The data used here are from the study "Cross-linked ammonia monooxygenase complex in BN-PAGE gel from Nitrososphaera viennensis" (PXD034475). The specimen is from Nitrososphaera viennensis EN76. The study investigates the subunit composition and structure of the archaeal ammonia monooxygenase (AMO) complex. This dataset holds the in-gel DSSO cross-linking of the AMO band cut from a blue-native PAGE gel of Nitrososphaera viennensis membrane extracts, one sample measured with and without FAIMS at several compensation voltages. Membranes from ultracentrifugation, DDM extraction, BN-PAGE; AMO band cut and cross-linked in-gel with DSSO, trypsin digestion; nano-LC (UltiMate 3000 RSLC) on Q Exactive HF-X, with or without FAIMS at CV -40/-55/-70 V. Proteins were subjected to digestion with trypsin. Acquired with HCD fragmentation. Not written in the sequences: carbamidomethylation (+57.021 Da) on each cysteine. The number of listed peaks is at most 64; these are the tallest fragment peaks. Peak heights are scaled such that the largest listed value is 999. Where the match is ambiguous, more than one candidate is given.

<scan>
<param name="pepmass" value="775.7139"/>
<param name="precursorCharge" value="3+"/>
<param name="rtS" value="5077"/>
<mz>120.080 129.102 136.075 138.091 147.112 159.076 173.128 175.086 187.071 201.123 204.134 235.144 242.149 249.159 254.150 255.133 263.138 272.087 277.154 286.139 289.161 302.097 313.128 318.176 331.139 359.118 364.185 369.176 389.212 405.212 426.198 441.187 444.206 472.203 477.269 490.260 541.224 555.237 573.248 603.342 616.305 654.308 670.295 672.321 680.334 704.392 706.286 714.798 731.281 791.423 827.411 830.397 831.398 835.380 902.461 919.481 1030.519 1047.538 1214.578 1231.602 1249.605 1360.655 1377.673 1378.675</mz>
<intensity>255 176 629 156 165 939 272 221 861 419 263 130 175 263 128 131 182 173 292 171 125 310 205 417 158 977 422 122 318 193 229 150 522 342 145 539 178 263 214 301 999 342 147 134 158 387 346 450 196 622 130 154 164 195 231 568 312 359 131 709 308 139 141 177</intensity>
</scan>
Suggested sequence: DADGITVYLQW(ox)QQSTLTANGK
Probability: 90%
Chemical formula: C101H157N27O36
Mass error: -3.7 ppm
Explained intensity: 81%
Bond coverage: 19 of 20
Organism: Nitrososphaera viennensis
Measured neutral mass: 2324.120 Da
Residues the ladder does not order: D1-A2
Ions assigned:
147.11	y1
204.13	y2
318.18	y3
389.21	y4
490.26	y5
603.34	y6
704.39	y7
791.42	y8
919.48	y9
1047.54	y10
1249.61	y11
1377.67	y12
827.41	y14++
187.07	b2
302.10	b3
359.12	b4
472.20	b5
573.25	b6
672.32	b7
835.38	b8
129.10	y1-H2O
902.46	y9-NH3
1030.52	y10-NH3
1231.60	y11-H2O
616.31	y11-H2O++
1360.66	y12-NH3
680.33	y12-H2O++
555.24	b6-H2O
654.31	b7-H2O
159.08	a2
444.21	a5
173.13	internal TV-CO
201.12	internal TV
235.14	internal VY-CO
242.15	internal LQ
249.16	internal YL-CO
263.14	internal VY
277.15	internal YL
286.14	internal DGI
331.14	internal QW(ox)
364.19	internal TVY
405.21	internal YLQ
477.27	internal ITVY
136.08	imm. Y
1378.68	y12 isotope